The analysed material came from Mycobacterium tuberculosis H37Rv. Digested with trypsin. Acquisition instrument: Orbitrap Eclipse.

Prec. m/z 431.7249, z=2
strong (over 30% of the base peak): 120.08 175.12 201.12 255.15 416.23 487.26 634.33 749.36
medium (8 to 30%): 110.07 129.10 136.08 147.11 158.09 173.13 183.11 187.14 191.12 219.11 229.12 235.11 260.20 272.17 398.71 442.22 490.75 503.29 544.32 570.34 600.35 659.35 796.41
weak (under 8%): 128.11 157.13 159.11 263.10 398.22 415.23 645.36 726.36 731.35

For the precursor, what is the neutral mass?
861.435 Da, obtained as 2 × (m/z − 1.00728).

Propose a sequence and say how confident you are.
1. IDFAGSPR (confidence 99%)

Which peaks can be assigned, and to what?
120.08 Imm-F, 158.09 y1-NH3, 175.12 y1, 191.12 int FA-CO, 201.12 a2, 219.11 int FA, 229.12 b2, 235.11 int DF-CO, 255.15 y2-NH3, 263.10 int DF, 272.17 y2, 398.22 y4-H2O, 416.23 y4, 487.26 y5, 634.33 y6, 731.35 y7-H2O, 749.36 y7

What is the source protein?
Putative glutamate--cysteine ligase 2 (Rv0433, P9WPK9), residues 10 to 17.

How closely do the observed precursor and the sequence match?
Theoretical m/z = 431.7245, thus error = +0.9 ppm.